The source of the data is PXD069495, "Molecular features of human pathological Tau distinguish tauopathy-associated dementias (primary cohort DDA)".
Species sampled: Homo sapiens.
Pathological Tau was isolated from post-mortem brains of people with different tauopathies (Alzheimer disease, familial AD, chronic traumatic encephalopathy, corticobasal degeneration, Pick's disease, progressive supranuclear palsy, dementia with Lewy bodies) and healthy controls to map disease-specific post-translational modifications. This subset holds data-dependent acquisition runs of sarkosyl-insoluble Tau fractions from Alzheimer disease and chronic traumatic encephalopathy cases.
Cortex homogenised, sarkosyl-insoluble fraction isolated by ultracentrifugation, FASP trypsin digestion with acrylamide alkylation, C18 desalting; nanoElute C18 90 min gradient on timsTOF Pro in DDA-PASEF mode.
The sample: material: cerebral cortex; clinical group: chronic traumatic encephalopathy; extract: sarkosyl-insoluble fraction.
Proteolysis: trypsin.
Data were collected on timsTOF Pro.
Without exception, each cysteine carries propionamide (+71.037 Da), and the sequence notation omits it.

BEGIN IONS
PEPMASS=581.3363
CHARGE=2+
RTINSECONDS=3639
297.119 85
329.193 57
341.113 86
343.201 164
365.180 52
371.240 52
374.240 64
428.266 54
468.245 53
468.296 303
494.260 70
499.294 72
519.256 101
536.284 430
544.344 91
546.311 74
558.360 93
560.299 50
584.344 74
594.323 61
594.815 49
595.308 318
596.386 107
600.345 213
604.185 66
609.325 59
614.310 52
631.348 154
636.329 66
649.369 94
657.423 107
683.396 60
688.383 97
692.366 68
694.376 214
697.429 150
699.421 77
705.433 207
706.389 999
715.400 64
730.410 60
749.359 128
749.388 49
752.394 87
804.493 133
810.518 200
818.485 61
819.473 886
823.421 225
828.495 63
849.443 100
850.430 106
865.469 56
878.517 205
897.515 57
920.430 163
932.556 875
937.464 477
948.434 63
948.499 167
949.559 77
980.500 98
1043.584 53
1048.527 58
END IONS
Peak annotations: 706.389: y5 | 819.473: y6 +L | 932.556: y7 +L | 343.201: b3 +TQL | 730.410: b6 +LHH | 688.383: y5-H2O | 1043.584: y8-NH3
Peptide call: TQLLHHTRR [95%]
PTMs: none
Formula: C49H84N20O13
Error: +4.6 ppm
Share of listed intensity explained: 32%
Bond coverage: 4 of 8
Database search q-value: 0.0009
Neutral mass: 1160.658 Da
Order not fixed by the main ion series: T1-Q2, T7-R9